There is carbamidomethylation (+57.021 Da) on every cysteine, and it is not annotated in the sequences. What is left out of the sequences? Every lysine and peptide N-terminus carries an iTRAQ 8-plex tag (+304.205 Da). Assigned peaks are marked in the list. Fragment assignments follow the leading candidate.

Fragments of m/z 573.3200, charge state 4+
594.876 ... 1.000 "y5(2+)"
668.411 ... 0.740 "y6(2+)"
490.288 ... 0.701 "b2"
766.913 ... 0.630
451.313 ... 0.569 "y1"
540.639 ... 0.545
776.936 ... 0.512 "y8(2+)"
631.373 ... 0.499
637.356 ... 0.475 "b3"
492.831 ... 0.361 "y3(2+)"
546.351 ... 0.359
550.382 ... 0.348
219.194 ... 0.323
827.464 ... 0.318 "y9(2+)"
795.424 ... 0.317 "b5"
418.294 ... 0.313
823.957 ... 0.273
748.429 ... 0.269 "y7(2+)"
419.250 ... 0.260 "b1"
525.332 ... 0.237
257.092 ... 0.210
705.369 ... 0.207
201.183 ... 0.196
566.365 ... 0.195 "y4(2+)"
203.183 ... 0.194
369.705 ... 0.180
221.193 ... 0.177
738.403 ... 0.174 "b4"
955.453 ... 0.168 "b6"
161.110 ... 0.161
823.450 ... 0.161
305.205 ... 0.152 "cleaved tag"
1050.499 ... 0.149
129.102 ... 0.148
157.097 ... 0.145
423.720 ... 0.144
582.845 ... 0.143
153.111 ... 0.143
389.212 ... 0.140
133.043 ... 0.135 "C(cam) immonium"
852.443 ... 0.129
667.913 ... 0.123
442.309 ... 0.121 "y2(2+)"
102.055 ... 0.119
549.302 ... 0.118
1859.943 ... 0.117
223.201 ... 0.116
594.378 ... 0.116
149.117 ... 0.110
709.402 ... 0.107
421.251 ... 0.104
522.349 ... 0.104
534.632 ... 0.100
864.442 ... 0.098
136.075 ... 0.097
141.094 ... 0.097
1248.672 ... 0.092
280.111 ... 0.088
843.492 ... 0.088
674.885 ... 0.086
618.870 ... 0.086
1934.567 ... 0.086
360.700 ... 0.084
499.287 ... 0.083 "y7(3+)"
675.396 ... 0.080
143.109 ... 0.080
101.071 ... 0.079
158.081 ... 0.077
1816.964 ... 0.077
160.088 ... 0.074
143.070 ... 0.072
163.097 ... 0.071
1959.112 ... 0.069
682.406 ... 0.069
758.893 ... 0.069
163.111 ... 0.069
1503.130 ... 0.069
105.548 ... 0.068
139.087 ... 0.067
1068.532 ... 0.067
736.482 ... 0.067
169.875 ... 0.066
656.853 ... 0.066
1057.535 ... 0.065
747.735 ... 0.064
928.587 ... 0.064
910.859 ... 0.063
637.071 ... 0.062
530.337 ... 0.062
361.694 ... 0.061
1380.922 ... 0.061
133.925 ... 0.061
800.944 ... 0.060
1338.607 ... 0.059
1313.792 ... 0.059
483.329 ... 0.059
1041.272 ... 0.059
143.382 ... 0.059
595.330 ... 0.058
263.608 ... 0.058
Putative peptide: NAFTGCFGFTKK
Posterior probability: 0.99
Formula: C84[13C]21H164N25[15N]3O26S | Calculated monoisotopic mass: 2289.2708 Da | Precursor mass error: -8.7 ppm | Intensity explained: 38% | Bond coverage: 11 of 11 | Precursor neutral mass: 2289.251 Da

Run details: Source species: Phaeodactylum tricornutum. Recorded for this sample: material: cells; fraction: fraction 3. Acquired on LTQ Orbitrap Velos.